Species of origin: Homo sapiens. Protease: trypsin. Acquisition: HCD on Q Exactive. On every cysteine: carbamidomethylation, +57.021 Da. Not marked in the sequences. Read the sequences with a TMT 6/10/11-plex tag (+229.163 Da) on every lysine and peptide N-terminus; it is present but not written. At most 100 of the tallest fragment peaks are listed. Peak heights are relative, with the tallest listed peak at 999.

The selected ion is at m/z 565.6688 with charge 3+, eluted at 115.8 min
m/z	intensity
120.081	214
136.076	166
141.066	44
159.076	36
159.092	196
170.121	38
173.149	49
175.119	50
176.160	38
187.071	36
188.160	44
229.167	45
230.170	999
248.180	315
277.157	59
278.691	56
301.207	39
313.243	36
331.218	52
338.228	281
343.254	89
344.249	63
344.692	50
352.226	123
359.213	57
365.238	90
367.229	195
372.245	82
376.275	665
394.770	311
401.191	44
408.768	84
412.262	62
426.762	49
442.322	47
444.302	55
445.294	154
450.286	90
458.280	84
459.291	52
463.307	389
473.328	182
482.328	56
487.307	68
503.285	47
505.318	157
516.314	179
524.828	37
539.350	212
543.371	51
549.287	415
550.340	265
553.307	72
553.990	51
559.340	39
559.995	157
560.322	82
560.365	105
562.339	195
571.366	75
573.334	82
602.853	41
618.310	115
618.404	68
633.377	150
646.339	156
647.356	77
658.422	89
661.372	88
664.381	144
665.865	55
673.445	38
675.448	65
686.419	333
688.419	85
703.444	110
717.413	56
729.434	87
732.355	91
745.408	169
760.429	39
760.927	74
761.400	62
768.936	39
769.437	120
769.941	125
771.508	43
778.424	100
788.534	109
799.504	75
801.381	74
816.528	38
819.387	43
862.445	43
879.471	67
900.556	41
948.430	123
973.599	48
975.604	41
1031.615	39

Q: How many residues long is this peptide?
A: 11 residues long.

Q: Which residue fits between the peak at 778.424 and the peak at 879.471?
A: The observed gap, 101.047, agrees with the residue mass of threonine (T), 101.048.

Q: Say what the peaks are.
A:
376.275 y1
463.307 y2
550.340 y3
664.381 y4
778.424 y5
879.471 y6
278.691 b3++
703.444 b4
352.226 b4++
816.528 b5
408.768 b5++
459.291 b6++
1031.615 b7
516.314 b7++
573.334 b8++
445.294 y2-H2O
647.356 y4-NH3
761.400 y5-NH3
862.445 y6-NH3
482.328 b2-NH3
539.350 b3-NH3
686.419 b4-NH3
799.504 b5-NH3
900.556 b6-NH3
450.286 b6-H2O++
675.448 a4
788.534 a5
559.995 precursor-NH3+++
120.081 Imm-F
230.170 whole tag

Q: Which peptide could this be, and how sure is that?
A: RLGFITNNSSK [99%]

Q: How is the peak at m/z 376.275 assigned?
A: The ion observed at m/z 376.275 is y1. It represents the last residue (K), charge 1+.